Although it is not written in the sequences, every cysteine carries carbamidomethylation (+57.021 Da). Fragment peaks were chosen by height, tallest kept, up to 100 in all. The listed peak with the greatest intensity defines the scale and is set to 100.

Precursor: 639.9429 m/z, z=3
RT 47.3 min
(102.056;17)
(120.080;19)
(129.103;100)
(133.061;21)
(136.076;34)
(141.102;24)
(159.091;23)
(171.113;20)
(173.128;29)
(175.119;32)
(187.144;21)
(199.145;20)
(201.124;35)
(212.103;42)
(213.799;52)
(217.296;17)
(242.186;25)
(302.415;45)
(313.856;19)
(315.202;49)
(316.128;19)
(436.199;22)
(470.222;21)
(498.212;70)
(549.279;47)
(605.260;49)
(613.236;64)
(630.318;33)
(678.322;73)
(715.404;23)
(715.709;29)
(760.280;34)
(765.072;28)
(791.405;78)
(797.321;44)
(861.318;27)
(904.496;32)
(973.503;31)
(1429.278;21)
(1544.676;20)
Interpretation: TPENYPNAGLTM(+15.99)N(+0.98)YCR
Conf.: 0.90
Precursor mass error: +1.9 ppm
Intensity explained: 28%
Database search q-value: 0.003
Organism: Homo sapiens
Precursor neutral mass: 1916.807 Da
Peak identities: y1 at 175.119; y3 at 498.212; y4 at 613.236; y5 at 760.280; y6 at 861.318; b5 at 605.260; y6-CH4SO at 797.321; a2 at 171.113; imm(E) at 102.056; imm(Y) at 136.076

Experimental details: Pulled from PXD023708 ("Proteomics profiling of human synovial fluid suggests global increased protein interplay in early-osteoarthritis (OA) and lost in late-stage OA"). The sample was sourced from Homo sapiens. Conditions of this sample: material: synovial fluid; clinical group: knee osteoarthritis. The enzyme used for digestion was trypsin. Instrument: Q Exactive HF-X; fragmentation: HCD.